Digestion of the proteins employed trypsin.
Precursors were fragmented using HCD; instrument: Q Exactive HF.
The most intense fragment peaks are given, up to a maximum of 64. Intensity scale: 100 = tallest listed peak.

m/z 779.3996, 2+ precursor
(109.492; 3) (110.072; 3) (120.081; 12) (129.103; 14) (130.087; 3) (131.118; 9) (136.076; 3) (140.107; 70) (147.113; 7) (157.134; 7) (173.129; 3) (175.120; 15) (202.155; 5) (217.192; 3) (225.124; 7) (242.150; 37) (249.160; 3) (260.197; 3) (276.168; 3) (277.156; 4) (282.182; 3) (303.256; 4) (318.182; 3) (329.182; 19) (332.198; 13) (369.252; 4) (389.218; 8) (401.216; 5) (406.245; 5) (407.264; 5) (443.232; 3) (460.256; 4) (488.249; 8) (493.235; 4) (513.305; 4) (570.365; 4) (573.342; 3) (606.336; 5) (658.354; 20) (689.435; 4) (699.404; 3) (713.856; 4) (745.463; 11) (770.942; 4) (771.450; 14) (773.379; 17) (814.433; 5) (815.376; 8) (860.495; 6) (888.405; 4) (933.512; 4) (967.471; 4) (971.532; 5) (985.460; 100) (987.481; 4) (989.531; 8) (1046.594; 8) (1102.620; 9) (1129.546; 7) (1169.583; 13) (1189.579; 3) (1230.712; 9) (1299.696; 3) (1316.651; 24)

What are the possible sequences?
{"IQFK[Propionyl]PDDGISPER": "90%"}

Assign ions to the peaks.
175.120	y1
401.216	y3
488.249	y4
658.354	y6
773.379	y7
888.405	y8
985.460	y9
493.235	y9(2+)
1169.583	y10
1316.651	y11
242.150	b2
389.218	b3
573.342	b4
713.856	y12-18(2+)
225.124	b2-17
282.182	internal-K[Propionyl]P
332.198	internal-FK[Propionyl]
460.256	internal-QFK[Propionyl]
120.081	imm. F

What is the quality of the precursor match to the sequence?
Theoretical m/z 779.3990; mass error +0.8 ppm.

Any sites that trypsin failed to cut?
Zero missed sites.

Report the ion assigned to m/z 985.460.
The ion y9 accounts for m/z 985.460: the last 9 residues (PDDGISPER), charge 1+.